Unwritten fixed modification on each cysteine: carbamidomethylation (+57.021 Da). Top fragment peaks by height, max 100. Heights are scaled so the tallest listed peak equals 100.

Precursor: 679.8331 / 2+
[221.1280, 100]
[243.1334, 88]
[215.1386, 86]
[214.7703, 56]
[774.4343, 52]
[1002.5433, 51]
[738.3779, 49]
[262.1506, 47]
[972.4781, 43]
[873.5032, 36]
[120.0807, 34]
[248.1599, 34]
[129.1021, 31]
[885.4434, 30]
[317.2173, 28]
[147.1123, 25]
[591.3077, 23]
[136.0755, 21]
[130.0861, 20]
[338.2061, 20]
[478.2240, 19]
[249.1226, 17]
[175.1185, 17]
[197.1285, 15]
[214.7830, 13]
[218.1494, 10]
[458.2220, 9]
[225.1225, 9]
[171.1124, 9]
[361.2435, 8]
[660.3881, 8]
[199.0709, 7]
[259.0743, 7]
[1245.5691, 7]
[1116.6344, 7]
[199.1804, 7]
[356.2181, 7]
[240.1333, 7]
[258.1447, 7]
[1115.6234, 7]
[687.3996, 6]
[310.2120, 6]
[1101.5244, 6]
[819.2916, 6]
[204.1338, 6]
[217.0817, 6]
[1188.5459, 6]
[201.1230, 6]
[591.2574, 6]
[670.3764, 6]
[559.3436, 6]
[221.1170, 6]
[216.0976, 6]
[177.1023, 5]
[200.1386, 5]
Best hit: LGSESFFITDSR [99%]
Mods: none
Calculated monoisotopic mass: 1357.6514 Da
Matched intensity: 26%
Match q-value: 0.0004
Residues the ladder does not order: T9-D10
Peak assignments:
120.0807,Imm-F
171.1124,b2
175.1185,y1
240.1333,b3-H2O
258.1447,b3
262.1506,y2
478.2240,y4
591.3077,y5
738.3779,y6
885.4434,y7
972.4781,y8
1101.5244,y9
1188.5459,y10
1245.5691,y11

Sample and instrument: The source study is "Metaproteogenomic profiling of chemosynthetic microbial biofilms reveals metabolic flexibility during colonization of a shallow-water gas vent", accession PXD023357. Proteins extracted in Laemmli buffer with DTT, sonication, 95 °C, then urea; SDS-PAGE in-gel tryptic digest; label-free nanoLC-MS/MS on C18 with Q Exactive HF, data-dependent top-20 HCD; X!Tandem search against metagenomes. Sample conditions: organism: microbial mat metagenome (Epsilon- and Gammaproteobacteria); material: filamentous microbial biofilm; setting: shallow-water marine gas vent, about 3 m depth; extract: total protein, Laemmli buffer and urea, in-gel trypsin digest; method: label-free nanoLC-MS/MS, C18, Q Exactive HF, data-dependent acquisition. The digestion used trypsin.